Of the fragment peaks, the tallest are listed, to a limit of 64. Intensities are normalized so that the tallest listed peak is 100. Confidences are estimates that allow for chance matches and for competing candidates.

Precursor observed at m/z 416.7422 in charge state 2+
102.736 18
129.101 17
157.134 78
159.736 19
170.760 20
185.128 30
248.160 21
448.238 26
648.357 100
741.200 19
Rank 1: ALSLAETK
Assignment confidence: probable, 90%
Alternative assignments: none in contention
Monoisotopic mass: 831.4702 Da
Precursor error: -0.4 ppm
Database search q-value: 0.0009
Protein match: Acetolactate synthase (CPZ25_016760, A0A4P9CDC5)
Organism: Eubacterium maltosivorans
Observed mass: 831.470 Da
Stretches of unproven order: A1-L2, S3-L4, A5-E6, T7-K8
What each peak is: {"y1-H2O": 129.101, "a2": 157.134, "b2": 185.128, "y2": 248.160, "y4": 448.238, "y6": 648.357}

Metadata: Organism(s): Eubacterium maltosivorans. Recorded for this sample: material: cells; medium: basal medium with 2.5 g/L peptone and 2.5 g/L yeast extract; treatment: carnitine; dose: 20 mM; time: late exponential phase. Digestion of the proteins employed trypsin. Fragmentation by HCD; spectra measured on Orbitrap Exploris 480.